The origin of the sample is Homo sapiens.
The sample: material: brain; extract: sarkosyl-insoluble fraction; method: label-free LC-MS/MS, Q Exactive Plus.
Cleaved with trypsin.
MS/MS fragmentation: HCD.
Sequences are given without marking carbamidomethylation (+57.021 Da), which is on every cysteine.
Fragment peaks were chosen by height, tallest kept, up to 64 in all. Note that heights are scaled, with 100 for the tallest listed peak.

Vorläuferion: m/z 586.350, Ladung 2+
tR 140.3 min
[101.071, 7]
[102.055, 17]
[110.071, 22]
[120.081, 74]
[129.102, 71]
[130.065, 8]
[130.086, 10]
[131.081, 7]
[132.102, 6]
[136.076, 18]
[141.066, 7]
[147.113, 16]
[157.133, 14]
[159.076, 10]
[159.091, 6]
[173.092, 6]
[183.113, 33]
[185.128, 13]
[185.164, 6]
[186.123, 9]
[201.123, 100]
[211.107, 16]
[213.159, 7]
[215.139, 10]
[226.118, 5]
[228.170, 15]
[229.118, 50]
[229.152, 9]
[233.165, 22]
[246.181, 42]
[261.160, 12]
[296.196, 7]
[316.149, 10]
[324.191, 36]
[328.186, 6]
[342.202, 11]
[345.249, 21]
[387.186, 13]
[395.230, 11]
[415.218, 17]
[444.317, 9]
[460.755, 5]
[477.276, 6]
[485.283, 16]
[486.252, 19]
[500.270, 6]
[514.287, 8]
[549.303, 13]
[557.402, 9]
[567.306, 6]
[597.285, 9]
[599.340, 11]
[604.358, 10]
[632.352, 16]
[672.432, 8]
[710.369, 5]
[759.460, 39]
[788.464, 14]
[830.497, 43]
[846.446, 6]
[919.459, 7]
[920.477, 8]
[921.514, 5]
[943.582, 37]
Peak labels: 246.181 = y2 +KV, 345.249 = y3 +V, 444.317 = y4 +V, 557.402 = y5 +L, 672.432 = y6 +D, 759.460 = y7 +S, 830.497 = y8 +A, 943.582 = y9 +L, 229.118 = b2 +EV, 342.202 = b3 +L, 500.270 = b5 +AS, 228.170 = y2-H2O, 229.152 = y2-NH3, 211.107 = b2-H2O, 324.191 = b3-H2O, 395.230 = b4-H2O, 597.285 = b6-H2O, 710.369 = b7-H2O, 102.055 = a1, 201.123 = a2, 131.081 = int(AS-CO), 141.066 = int(AS-H2O), 157.133 = int(LA-CO), 159.076 = int(AS), 185.128 = int(LA), 185.164 = int(VL-CO), 213.159 = int(VL), 316.149 = int(SDL), 328.186 = int(DLV), 387.186 = int(LASD), 415.218 = int(SDLV)
Peptide: EVLASDLVVKV - secure, 99%
Modified residues: none
Share of listed intensity explained: 55%
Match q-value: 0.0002
Protein match: NAD(P) transhydrogenase, mitochondrial (NNT, Q13423)
Protein positions: 118-128
Observed mass: 1170.685 Da
Specificity: one end was not made by the enzyme
Residues whose order the peaks leave open: E1-V2, K10-V11